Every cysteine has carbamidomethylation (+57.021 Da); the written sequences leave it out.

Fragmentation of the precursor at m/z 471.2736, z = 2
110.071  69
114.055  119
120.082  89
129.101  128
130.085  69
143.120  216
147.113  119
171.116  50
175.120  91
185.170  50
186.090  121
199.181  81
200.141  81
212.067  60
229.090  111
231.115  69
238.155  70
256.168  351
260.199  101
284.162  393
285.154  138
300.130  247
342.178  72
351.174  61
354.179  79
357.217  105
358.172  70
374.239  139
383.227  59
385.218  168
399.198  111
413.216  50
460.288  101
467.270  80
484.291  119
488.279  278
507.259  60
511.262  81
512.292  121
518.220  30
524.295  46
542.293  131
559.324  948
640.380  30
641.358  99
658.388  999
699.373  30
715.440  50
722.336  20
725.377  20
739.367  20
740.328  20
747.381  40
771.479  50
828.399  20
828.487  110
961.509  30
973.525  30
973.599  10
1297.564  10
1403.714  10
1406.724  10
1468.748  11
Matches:
  (+42.01)-AGLVANNLK (confident)
Chemical formula: C41H72N12O13; Theoretical neutral mass: 940.5342 Da; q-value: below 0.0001; Protein match: Galectin (LGALS1, G1TPZ1); Residues: 2-10
Interpreted peaks:
658.388: y6
559.324: y5
284.162: b3
256.168: a3
488.279: y4
300.130: int ANN
374.239: y3
285.154: int VAN
542.293: y5-NH3
129.101: y1-H2O
186.090: int AN
114.055: b1
147.113: y1
399.198: int VANN
828.487: y8
357.217: y3-NH3
260.199: y2
641.358: y6-NH3
342.178: int NNL
130.085: y1-NH3
383.227: b4
413.216: int ANNL
771.479: y7

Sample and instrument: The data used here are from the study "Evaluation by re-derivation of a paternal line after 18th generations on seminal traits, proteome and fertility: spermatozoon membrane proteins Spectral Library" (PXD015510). organism=Oryctolagus cuniculus cuniculus. Sample details: strain: paternal line R; material: spermatozoa. Cleavage enzyme: trypsin. The data come from TripleTOF 5600.